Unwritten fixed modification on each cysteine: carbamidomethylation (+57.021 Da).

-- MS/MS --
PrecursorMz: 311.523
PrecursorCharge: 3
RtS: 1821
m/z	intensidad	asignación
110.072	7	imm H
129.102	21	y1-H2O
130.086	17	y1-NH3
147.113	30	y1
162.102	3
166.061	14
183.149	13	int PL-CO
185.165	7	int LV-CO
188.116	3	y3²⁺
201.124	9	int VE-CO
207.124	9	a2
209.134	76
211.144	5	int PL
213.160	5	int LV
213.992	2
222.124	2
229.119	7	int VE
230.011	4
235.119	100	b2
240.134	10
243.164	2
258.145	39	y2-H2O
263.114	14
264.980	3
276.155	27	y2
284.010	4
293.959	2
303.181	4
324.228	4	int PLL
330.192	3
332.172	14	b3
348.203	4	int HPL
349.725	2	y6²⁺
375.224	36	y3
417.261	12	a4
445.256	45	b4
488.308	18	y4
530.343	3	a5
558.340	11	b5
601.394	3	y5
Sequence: PHPLLVEK - firm
Mods: none
Chemical formula: C44H73N11O11
Calculated monoisotopic mass: 931.5491 Da
Share of listed intensity explained: 76%
Backbone bonds with an ion: 6 of 7
From protein: E3 ubiquitin-protein ligase RING1 (RING1, Q06587)
Residues: 268-275
Species: Homo sapiens
Order not shown by the fragments: P1-H2

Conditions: The sample under study is from Homo sapiens. Proteolytic enzyme: trypsin. Fragmentation used: HCD.